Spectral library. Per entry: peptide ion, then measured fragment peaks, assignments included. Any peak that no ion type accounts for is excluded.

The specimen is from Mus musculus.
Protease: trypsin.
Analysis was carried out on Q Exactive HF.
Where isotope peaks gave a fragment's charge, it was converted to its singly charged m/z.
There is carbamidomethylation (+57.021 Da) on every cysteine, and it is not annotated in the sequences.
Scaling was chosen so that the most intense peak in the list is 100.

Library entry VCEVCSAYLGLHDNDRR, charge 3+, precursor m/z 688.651
	102.056	14% E immonium
	133.044	28% C(cam) immonium
	136.076	21% Y immonium
	175.120	56% y1
	232.112	33% a2
	260.107	98% b2
	331.221	58% y2
	389.150	80% b3
	560.294	16% y4
	1416.702	34% y12
	1576.732	100% y13
	1675.801	73% y14
	1786.830	25% y15-H2O
	1804.845	91% y15
	1964.877	21% y16
Confidence in the match: 99%